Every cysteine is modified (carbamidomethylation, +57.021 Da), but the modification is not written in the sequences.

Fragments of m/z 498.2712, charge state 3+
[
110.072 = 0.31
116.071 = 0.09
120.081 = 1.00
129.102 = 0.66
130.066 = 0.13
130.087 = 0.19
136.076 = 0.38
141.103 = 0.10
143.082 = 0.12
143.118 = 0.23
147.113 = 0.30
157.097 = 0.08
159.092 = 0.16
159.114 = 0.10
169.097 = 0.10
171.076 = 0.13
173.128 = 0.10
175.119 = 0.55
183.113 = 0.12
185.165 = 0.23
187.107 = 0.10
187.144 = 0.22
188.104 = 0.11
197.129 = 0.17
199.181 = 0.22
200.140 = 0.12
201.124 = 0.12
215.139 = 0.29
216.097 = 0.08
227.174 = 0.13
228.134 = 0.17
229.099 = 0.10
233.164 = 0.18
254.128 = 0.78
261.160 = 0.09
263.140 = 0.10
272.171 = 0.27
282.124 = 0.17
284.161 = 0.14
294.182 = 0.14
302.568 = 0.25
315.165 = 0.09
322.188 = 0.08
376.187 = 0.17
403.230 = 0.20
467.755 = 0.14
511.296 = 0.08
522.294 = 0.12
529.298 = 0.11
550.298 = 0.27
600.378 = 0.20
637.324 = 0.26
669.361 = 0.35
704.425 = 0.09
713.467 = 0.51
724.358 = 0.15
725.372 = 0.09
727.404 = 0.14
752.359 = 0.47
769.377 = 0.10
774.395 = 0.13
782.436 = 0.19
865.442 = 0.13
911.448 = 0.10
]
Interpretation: ITSVQVLDSFIDR - 0.99
Modifications: none | Intensity explained: 31% | Bonds covered: 8 of 12 | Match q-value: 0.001 | Protein's organism: Tenebrio molitor | Precursor neutral mass: 1491.792 Da
Annotated peaks:
- imm. F, 120.08
- y1, 175.12
- y6, 752.36
- b2, 215.14
- y4, 550.30
- y5, 637.32
- a2, 187.14
- y3, 403.23
- b2-18, 197.13
- internal FID, 376.19
- b3-18, 284.16
- y7, 865.44
- b5, 529.30
- internal SVQ, 315.17

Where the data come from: The biological source of the sample is Tenebrio molitor. The sample: material: ovary; time: 1 days post-eclosion. The digesting enzyme was trypsin. For these measurements the instrument was Q Exactive HF and fragmentation was done by HCD.